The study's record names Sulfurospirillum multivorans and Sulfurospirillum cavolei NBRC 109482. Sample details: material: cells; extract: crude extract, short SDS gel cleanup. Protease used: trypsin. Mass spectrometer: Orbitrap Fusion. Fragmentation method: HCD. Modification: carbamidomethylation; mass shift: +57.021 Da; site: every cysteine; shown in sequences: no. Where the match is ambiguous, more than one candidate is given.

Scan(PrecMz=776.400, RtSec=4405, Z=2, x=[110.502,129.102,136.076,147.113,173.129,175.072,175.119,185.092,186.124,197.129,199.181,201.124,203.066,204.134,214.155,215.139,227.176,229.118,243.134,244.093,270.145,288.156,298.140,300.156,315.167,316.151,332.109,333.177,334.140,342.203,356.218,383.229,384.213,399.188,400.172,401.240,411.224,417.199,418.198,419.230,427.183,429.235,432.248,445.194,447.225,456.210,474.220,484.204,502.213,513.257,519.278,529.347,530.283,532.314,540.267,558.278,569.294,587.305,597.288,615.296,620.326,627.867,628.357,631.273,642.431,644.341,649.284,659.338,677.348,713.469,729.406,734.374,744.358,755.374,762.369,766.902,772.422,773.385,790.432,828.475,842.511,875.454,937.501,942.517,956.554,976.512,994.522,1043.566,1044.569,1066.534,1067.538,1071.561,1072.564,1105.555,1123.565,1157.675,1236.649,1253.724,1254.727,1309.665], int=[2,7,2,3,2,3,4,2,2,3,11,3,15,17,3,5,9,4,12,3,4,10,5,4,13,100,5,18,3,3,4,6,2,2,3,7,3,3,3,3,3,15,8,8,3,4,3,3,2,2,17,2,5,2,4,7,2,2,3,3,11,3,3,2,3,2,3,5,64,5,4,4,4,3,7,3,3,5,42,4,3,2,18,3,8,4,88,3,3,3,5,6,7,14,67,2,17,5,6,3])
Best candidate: SDLLEGFLGTSVEGK - 99%
Mods: none
Elemental formula: C68H110N16O25
Explained intensity: 80%
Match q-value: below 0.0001
From protein: Fumarate reductase cytochrome b subunit (frdC, A0AA86AJF0)
Location: 2-16
Protein's organism: Sulfurospirillum multivorans
Stretches of unproven order: S1-D2
Peak assignments: 147.11: y1, 204.13: y2, 333.18: y3, 432.25: y4, 519.28: y5, 620.33: y6, 677.35: y7, 790.43: y8, 937.50: y9, 994.52: y10, 1123.57: y11, 1236.65: y12, 203.07: b2, 316.15: b3, 429.24: b4, 558.28: b5, 615.30: b6, 762.37: b7, 875.45: b8, 129.10: y1-H2O, 186.12: y2-H2O, 315.17: y3-H2O, 659.34: y7-H2O, 772.42: y8-H2O, 976.51: y10-H2O, 1105.56: y11-H2O, 298.14: b3-H2O, 411.22: b4-H2O, 540.27: b5-H2O, 597.29: b6-H2O, 744.36: b7-H2O, 175.07: a2, 288.16: a3, 401.24: a4, 530.28: a5, 587.31: a6, 734.37: a7, 199.18: LL-CO internal, 201.12: DL-CO internal, 215.14: LE-CO internal, 227.18: LL internal, 229.12: DL internal, 243.13: LE internal, 300.16: LEG internal, 334.14: EGF internal, 342.20: DLL internal, 356.22: LLE internal, 417.20: TSVE internal, 419.23: FLGT internal, 447.23: LEGF internal
Likely interfering peptide: RFQPVTVNEPSINEALQILR (3+, m/z 775.43): 175.12: y1, 529.35: y4, 628.36: b5, 642.43: y5, 713.47: y6, 729.41: b6, 828.48: b7, 842.51: y7, 942.52: b8, 956.55: y8, 1071.56: b9, 1253.72: y11